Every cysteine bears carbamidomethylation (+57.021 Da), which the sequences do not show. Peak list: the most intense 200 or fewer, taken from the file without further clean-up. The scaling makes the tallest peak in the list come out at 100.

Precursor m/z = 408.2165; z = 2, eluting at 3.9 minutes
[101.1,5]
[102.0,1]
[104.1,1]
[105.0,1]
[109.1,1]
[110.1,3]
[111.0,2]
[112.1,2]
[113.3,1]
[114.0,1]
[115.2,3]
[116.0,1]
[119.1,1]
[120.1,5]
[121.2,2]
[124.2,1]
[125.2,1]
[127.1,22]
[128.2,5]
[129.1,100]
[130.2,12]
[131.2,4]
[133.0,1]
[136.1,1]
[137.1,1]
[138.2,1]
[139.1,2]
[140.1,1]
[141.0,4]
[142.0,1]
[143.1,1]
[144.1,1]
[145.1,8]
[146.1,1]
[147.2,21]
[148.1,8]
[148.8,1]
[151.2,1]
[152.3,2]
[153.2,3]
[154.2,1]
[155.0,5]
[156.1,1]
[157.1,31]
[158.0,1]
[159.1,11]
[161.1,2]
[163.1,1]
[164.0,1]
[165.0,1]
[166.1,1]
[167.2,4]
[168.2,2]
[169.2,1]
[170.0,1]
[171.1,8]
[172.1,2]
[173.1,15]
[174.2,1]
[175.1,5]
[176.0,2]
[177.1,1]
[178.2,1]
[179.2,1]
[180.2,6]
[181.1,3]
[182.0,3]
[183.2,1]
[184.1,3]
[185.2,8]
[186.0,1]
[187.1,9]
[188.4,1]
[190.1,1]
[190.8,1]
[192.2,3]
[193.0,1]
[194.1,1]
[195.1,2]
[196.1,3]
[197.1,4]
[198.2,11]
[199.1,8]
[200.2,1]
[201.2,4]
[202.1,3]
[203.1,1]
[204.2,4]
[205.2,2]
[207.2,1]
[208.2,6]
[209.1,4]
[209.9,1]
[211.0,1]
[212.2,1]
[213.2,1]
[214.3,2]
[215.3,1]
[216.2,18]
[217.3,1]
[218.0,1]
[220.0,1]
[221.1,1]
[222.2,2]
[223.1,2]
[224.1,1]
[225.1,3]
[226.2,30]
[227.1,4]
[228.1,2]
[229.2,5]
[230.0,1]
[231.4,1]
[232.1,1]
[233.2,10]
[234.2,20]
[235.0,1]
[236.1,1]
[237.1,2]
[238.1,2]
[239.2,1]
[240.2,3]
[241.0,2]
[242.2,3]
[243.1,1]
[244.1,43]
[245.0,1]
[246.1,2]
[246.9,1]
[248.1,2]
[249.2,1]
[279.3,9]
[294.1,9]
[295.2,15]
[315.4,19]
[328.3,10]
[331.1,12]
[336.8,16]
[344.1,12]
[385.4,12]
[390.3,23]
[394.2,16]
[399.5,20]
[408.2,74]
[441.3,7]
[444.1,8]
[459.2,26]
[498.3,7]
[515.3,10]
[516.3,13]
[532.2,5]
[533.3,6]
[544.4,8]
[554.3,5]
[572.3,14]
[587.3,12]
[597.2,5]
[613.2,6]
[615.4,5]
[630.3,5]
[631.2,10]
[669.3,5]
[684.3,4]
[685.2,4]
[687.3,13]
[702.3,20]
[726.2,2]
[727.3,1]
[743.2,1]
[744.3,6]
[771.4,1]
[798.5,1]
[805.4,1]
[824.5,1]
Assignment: NETNIPK
Probability correct: 0.60
Annotation: 129.1 -> y1-H2O, 244.1 -> b2 or y2, 226.2 -> y2-H2O or b2-H2O, 459.2 -> b4, 147.2 -> y1, 399.5 -> parent-H2O^2, 216.2 -> a2, 572.3 -> b5 or y5, 441.3 -> b4-H2O, 669.3 -> b6

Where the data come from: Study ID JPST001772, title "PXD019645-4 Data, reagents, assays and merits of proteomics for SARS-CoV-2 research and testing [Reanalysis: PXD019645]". Spectral libraries for DIA and PRM assays of viral proteins were also generated. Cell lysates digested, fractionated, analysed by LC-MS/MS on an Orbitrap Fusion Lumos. Proteins were digested with trypsin. The mass spectrometer used for acquisition was Orbitrap Fusion Lumos. MS2 resolution: low (0.5 m/z tolerance).